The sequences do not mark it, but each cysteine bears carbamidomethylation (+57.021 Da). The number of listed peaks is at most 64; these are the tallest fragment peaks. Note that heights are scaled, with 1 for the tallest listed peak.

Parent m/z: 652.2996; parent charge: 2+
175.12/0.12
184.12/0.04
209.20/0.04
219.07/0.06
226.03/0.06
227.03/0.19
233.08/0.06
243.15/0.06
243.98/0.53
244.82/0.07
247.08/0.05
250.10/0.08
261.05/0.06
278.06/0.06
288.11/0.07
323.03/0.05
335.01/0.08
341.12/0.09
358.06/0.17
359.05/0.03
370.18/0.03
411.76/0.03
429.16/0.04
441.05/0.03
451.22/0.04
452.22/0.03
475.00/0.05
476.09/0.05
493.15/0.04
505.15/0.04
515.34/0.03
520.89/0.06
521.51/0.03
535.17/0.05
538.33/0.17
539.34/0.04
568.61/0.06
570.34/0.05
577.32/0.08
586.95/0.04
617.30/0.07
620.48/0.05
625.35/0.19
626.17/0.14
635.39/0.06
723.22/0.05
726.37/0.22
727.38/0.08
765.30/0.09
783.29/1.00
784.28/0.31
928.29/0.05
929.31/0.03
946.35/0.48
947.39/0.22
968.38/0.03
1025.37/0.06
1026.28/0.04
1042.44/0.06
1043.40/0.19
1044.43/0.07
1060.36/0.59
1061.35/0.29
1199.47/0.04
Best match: DQNYGTSSYIR [99%]
PTMs: none
Error: +0.5 ppm
Backbone bonds with an ion: 9 of 10
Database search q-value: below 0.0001
Taxon: Filifactor alocis
Precursor neutral mass: 1302.585 Da
Order not fixed by the main ion series: D1-Q2
Peak labels:
mz,ion
175.12,y1+
288.11,y2+
451.22,y3+
538.33,y4+
625.35,y5+
726.37,y6+
783.29,y7+
946.35,y8+
1060.36,y9+
243.98,b2+
358.06,b3+
765.30,y7-H2O+
928.29,y8-H2O+
1042.44,y9-H2O+
1043.40,y9-NH3+
226.03,b2-H2O+
227.03,b2-NH3+
341.12,b3-NH3+
493.15,a4+
359.05,b3+ isotope
539.34,y4+ isotope
727.38,y6+ isotope
784.28,y7+ isotope
947.39,y8+ isotope
1044.43,y9-NH3+ isotope
1061.35,y9+ isotope

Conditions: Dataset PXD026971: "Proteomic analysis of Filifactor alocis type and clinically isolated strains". The origin of the sample is Filifactor alocis. The study compares the whole proteomes of a Filifactor alocis reference strain and nine clinical oral isolates by label-free quantification, in triplicate cultures per strain. Strains carrying the RTX toxin gene ftxA are compared with strains lacking it. Conditions of this sample: material: cells; medium: fastidious anaerobe agar; time: 3 days; extract: tryptic digest (PreOmics iST). The peptides come from proteins digested with trypsin. Recorded with HCD fragmentation (instrument: Orbitrap Fusion). Fragment masses are of low resolution, good to about 0.5 m/z.